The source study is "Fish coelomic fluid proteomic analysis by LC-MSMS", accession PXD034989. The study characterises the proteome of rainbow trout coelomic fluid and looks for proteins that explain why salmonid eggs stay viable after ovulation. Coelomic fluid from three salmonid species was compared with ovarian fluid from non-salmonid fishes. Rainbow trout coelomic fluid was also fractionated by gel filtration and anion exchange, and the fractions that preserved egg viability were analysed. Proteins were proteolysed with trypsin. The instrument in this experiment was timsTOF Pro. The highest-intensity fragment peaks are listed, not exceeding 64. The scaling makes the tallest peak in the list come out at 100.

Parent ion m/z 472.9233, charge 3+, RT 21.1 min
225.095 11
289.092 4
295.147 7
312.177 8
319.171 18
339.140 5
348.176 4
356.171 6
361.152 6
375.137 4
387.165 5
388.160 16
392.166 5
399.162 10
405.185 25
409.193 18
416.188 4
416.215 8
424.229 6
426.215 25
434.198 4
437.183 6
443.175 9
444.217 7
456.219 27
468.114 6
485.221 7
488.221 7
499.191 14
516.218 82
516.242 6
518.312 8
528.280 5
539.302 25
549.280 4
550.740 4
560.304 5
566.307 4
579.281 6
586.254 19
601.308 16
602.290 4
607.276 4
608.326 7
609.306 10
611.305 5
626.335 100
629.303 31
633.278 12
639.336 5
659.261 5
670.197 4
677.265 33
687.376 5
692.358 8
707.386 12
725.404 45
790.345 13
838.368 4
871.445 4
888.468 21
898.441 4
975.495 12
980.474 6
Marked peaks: y2 +HR at 312.18 | y3 +N at 426.22 | y4 +I at 539.30 | y5 +S at 626.34 | y6 +V at 725.40 | y7 +Y at 888.47 | y8 +S at 975.50 | b6 at 692.36 | y2-NH3 at 295.15 | y3-NH3 at 409.19 | y5-H2O at 608.33 | y5-NH3 at 609.31 | y6-H2O at 707.39 | y7-NH3 at 871.45 | y10-H2O^2+ at 579.28 | int. KAES at 416.22
Peptide call: LKAESYVSINHR (confidence 99%)
Formula: C62H101N19O19
Calculated mass: 1415.7521 Da
Error: -2.8 ppm
Matched intensity: 39%
Cleavages seen: 7 of 11
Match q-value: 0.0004
Neutral mass: 1415.748 Da
Order not fixed by the main ion series: L1-E4, H11-R12